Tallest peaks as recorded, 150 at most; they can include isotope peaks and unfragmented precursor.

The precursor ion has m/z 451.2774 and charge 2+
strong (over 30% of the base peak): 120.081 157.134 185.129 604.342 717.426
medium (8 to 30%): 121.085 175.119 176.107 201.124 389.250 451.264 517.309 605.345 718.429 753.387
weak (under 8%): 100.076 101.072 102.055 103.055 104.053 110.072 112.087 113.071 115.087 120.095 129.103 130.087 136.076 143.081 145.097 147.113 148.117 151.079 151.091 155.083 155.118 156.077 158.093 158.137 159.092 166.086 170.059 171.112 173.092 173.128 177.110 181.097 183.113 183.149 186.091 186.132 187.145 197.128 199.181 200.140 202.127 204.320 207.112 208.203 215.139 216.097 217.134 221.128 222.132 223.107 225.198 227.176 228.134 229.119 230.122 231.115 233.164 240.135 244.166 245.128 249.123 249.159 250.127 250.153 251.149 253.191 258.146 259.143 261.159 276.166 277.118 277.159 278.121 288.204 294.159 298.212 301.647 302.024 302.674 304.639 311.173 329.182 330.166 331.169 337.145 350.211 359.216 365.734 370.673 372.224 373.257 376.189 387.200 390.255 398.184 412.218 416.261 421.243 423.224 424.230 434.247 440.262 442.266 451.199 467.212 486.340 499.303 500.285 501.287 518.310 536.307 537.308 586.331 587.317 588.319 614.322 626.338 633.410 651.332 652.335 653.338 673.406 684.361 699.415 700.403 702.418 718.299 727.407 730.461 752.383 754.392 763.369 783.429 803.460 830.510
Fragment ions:
mz,ion
604.342,y5+
717.426,y6+
157.134,a2+
185.129,b2+
718.429,y6+ isotope
605.345,y5+ isotope
175.119,y1+
517.309,y4+
201.124,internal IS
389.250,y3+
276.166,y2+
199.181,internal LI-CO
173.128,internal IS-CO
158.137,a2+ isotope
216.097,internal SQ
587.317,y5-NH3+
699.415,y6-H2O+
586.331,y5-H2O+
329.182,internal ISQ
259.143,y2-NH3+
500.285,y4-NH3+
101.072,imm. Q
186.132,b2+ isotope
298.212,b3+
518.310,y4+ isotope
227.176,internal LI
700.403,y6-NH3+
183.113,internal IS-H2O
158.093,y1-NH3+
372.224,y3-NH3+
830.510,y7+
359.216,y6++
197.128,internal LT-H2O
215.139,internal LT
250.153,y4-H2O++
311.173,internal ISQ-H2O
350.211,y6-H2O++
499.303,y4-H2O+
588.319,y5-NH3+ isotope
390.255,y3+ isotope
302.674,y5++
442.266,internal LISQ
294.159,y5-NH3++
501.287,y4-NH3+ isotope
202.127,internal IS isotope
112.087,imm. R-NH3
187.145,internal LT-CO
What it could be:
  ALISQLTR	0.99
Precursor error: +1.1 ppm; Share of listed intensity explained: 61%; Cleavages seen: 7 of 7; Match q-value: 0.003; Measured neutral mass: 900.540 Da

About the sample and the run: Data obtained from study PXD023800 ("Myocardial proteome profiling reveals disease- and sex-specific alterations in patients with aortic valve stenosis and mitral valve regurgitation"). The sample was taken from Homo sapiens. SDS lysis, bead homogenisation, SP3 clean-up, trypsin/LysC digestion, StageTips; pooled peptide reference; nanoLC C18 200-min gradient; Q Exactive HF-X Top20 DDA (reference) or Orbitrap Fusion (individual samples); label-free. Recorded for this sample: run type: pooled QC; method: Q Exactive HF-X, label-free data-dependent acquisition, unfractionated. Enzymatic digestion was performed using trypsin. Fragmented using HCD.